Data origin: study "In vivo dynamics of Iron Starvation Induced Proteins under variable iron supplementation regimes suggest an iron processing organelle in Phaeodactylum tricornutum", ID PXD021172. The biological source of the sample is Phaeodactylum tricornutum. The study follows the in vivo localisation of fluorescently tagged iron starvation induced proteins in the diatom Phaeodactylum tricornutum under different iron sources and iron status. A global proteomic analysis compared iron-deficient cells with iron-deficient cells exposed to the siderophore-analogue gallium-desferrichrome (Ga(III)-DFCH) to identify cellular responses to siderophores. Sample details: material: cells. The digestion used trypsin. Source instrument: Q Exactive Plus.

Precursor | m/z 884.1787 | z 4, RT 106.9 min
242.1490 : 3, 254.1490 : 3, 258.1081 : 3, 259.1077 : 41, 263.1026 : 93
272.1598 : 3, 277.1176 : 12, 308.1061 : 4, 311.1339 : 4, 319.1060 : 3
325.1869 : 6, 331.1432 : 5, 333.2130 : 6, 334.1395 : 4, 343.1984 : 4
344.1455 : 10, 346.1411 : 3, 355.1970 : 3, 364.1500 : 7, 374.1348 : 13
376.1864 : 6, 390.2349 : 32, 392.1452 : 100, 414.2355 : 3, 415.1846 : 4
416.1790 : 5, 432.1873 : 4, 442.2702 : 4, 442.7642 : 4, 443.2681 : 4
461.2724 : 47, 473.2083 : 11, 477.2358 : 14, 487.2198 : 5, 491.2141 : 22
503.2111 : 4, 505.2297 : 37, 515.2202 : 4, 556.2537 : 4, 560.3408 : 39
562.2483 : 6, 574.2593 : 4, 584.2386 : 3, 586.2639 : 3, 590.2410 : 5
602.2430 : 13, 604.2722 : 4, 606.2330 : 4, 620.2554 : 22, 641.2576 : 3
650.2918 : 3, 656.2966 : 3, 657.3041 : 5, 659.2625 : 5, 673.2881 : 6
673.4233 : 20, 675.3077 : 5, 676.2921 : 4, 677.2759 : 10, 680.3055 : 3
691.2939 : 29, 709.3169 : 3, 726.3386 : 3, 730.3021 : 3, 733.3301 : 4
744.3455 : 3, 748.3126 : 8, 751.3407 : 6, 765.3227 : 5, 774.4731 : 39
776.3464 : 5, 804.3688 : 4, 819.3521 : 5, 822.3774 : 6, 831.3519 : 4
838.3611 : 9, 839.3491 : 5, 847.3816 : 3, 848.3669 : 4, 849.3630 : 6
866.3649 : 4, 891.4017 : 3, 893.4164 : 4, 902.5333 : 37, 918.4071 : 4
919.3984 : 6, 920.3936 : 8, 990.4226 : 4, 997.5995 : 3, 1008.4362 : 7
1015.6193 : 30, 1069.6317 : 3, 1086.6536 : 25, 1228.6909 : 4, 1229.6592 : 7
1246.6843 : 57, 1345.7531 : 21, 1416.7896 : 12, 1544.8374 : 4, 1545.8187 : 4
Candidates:
1. [Acetyl]-SFDLDAFC[Carbamidomethyl]TGLTAASSSSEQAVC[Carbamidomethyl]ALQTIVAGVSK: 0.99
Modified residues: acetylation on the N-terminus, carbamidomethylation on C8 and carbamidomethylation on C23; Theoretical neutral mass: 3532.6702 Da; Mass error: +4.4 ppm; Matched intensity: 79%; Backbone bonds with an ion: 19 of 33; Species: Phaeodactylum tricornutum
Peak assignments: 333.2130 -> y3 | 390.2349 -> y4 | 461.2724 -> y5 | 560.3408 -> y6 | 673.4233 -> y7 | 774.4731 -> y8 | 902.5333 -> y9 | 1015.6193 -> y10 | 1086.6536 -> y11 | 1246.6843 -> y12 | 1345.7531 -> y13 | 1416.7896 -> y14 | 1544.8374 -> y15 | 277.1176 -> b2 | 392.1452 -> b3 | 505.2297 -> b4 | 620.2554 -> b5 | 691.2939 -> b6 | 838.3611 -> b7 | 272.1598 -> y6-NH3++ | 442.7642 -> y9-H2O++ | 997.5995 -> y10-H2O | 1069.6317 -> y11-NH3 | 1229.6592 -> y12-NH3 | 259.1077 -> b2-H2O | 374.1348 -> b3-H2O | 487.2198 -> b4-H2O | 602.2430 -> b5-H2O | 673.2881 -> b6-H2O | 364.1500 -> a3 | 477.2358 -> a4 | 242.1490 -> int(LQ) | 258.1081 -> int(EQ) | 263.1026 -> int(FD) | 308.1061 -> int(FC[Carbamidomethyl]) | 319.1060 -> int(C[Carbamidomethyl]TG) | 325.1869 -> int(LQT-H2O) | 331.1432 -> int(AVC[Carbamidomethyl]) | 334.1395 -> int(DAF) | 343.1984 -> int(LQT) | 344.1455 -> int(DLD) | 376.1864 -> int(FDL) | 414.2355 -> int(ALQT) | 415.1846 -> int(DLDA) | 416.1790 -> int(SEQA) | 491.2141 -> int(FDLD) | 443.2681 -> y9-H2O++ isotope